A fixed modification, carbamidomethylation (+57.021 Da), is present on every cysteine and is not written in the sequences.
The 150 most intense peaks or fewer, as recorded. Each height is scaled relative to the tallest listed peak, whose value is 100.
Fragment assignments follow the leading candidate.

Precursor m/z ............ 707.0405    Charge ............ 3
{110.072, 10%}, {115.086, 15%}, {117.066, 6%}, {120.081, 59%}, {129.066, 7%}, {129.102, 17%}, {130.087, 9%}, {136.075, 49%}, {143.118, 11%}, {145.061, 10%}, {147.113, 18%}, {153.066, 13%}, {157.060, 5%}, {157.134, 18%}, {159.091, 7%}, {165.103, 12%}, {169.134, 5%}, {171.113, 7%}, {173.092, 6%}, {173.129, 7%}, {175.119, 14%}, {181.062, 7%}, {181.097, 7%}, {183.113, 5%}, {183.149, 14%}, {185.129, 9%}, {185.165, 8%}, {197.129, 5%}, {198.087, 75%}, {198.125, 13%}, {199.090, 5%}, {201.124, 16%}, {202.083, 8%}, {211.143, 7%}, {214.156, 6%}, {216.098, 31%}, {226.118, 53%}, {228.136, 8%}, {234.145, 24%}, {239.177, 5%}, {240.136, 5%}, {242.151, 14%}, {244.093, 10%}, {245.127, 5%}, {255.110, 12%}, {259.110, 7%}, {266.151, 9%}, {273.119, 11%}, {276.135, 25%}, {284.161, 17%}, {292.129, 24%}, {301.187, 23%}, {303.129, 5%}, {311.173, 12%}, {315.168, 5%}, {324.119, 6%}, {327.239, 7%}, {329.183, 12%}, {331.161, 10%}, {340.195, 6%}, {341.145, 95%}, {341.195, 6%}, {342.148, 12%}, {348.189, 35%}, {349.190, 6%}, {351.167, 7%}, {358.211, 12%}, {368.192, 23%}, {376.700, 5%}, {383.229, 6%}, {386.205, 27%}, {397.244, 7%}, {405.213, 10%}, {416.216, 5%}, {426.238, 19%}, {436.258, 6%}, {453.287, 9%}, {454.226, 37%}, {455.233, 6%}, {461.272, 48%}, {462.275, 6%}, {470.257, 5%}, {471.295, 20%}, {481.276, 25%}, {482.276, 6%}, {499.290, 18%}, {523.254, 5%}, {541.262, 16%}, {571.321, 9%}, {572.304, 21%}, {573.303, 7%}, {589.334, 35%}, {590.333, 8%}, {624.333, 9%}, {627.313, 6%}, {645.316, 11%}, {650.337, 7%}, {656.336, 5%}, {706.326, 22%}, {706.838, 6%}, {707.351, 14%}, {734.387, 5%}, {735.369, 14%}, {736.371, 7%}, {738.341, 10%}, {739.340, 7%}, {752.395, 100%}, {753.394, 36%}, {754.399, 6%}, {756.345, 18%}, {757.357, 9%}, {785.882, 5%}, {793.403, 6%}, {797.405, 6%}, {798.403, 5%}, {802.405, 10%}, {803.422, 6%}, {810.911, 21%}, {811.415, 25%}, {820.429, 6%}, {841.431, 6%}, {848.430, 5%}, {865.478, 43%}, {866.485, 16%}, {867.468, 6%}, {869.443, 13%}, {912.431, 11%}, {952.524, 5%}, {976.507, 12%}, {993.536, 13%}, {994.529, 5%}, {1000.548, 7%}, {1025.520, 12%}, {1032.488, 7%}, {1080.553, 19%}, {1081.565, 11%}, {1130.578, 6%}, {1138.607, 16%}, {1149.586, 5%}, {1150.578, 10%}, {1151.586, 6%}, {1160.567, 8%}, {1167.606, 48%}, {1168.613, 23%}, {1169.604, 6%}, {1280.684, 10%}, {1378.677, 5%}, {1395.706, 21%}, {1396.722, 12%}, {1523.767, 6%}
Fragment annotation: y1 +K at 147.113, y2 +S at 234.145, y3 +N at 348.189, y4 +L at 461.272, y5 +Q at 589.334, y6 +Y at 752.395, y6(2+) at 376.700, y7 +I at 865.478, y8 +Q at 993.536, y10 +SS at 1167.606, y11 +I at 1280.684, y12 +N[Deamidated] at 1395.706, y13 +Q at 1523.767, y14(2+) +P at 810.911, y15(2+) +L at 867.468, b2 +GS at 145.061, b3 +A at 216.098, b4 +I at 329.183, b5 +G at 386.205, b6 +L at 499.290, b10 at 952.524, y1-H2O at 129.102, y1-NH3 at 130.087, y3-NH3 at 331.161, y5-H2O at 571.321, y5-NH3 at 572.304, y6-H2O at 734.387, y6-NH3 at 735.369, y8-NH3 at 976.507, y10-H2O at 1149.586, y10-NH3 at 1150.578, y12-NH3 at 1378.677, y14-NH3(2+) at 802.405, b3-H2O at 198.087, b4-H2O at 311.173, b5-H2O at 368.192, b6-H2O at 481.276, a2 at 117.066, a4 at 301.187, a5 at 358.211, a6 at 471.295, internal-IG-CO at 143.118, internal-AI-CO at 157.134, internal-IG at 171.113, internal-IS-CO at 173.129, internal-IS-H2O at 183.113, internal-LP-CO at 183.149, internal-AI at 185.129, internal-PQ-CO at 198.125, internal-IS at 201.124, internal-NS at 202.083, internal-LP at 211.143, internal-QI-CO at 214.156, internal-PQ at 226.118, internal-LN at 228.136, internal-QI at 242.151, internal-QN[Deamidated] at 244.093, internal-YQ at 292.129, internal-SSQ at 303.129, internal-LNS at 315.168, internal-PQN[Deamidated] at 341.145, internal-QIY at 405.213, internal-ISSQ at 416.216, internal-PQN[Deamidated]IS at 541.262, imm. Y at 136.075, b3-H2O iso1 at 199.090, internal-PQN[Deamidated] iso1 at 342.148, y3 iso1 at 349.190, y4 iso1 at 462.275, b6-H2O iso1 at 482.276, y5-NH3 iso1 at 573.303, y5 iso1 at 590.333, y6-NH3 iso1 at 736.371, y6 iso1 at 753.394, y6 iso2 at 754.399, y14(2+) iso1 at 811.415, y7 iso1 at 866.485, y10-NH3 iso1 at 1151.586, y10 iso1 at 1168.613, y12 iso1 at 1396.722
Sequence: GSAIGLPQN[Deamidated]ISSQIYQLNSK
How sure: 85%
Could also be: GSAIGLPQ[Deamidated]NISSQIYQLNSK (prob. 10%)
Monoisotopic mass: 2118.0957 Da; Error: +1.9 ppm; Share of listed intensity explained: 68%; Bond coverage: 17 of 19; Species: Homo sapiens; Precursor neutral mass: 2118.100 Da

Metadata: This one is from Homo sapiens. Sample conditions: material: urine; method: Orbitrap Exploris 480, FAIMS 3 compensation voltages, 180 min gradient. Cleaved with trypsin. Frag. method: HCD.